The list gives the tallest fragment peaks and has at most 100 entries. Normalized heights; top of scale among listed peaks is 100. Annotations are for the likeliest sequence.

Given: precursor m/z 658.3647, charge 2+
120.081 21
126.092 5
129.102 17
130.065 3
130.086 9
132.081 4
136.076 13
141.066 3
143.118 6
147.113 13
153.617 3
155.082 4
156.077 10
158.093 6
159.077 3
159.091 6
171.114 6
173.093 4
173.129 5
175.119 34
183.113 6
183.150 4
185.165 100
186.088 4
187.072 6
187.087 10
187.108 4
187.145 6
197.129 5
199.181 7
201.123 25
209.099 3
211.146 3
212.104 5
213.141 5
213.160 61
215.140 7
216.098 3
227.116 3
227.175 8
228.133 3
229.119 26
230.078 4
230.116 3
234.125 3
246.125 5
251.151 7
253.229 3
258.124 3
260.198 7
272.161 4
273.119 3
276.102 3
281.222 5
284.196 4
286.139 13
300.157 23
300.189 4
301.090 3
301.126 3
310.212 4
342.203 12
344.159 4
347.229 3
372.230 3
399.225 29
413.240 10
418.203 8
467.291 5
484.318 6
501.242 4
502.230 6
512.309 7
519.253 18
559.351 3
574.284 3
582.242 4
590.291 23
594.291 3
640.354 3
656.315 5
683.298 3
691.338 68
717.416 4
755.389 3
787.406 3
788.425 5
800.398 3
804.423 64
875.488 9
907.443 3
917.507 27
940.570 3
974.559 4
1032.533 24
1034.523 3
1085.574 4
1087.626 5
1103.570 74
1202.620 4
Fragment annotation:
ion	m/z
y1 +R	175.119
y4 +GAD	418.203
y5 +T	519.253
y6 +A	590.291
y7 +T	691.338
y8 +L	804.423
y9 +I	917.507
y10 +D	1032.533
y11 +A	1103.570
b2 +LV	213.160
b3 +A	284.196
b4 +D	399.225
b5 +I	512.309
y1-NH3	158.093
y2-NH3	273.119
y3-NH3	344.159
y5-H2O	501.242
y5-NH3	502.230
a2	185.165
internal-TG-H2O	141.066
internal-VA-CO	143.118
internal-TA-H2O	155.082
internal-TG	159.077
internal-VA	171.114
internal-TA	173.093
internal-AD	187.072
internal-LT-CO	187.145
internal-LT-H2O	197.129
internal-IL-CO	199.181
internal-DI-CO	201.123
internal-ATG-H2O	212.104
internal-LT	215.140
internal-IL	227.175
internal-DI	229.119
internal-ATG	230.116
internal-VAD	286.139
internal-ADI	300.157
internal-DIL	342.203
internal-ADIL	413.240
Putative peptide: LVADILTATGADR
Estimated confidence: 99%
Lower-ranked matches: none in contention
Calculated mass: 1314.7143 Da
Intensity explained: 71%
Cleavages seen: 9 of 12
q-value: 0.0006
Neutral mass: 1314.715 Da

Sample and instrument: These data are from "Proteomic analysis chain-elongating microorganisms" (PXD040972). The sample: organism: Clostridium kluyveri-dominated enrichment culture; material: cell pellet; medium: mineral medium. Digestion protease: trypsin. How were the spectra acquired? On Q Exactive, using HCD.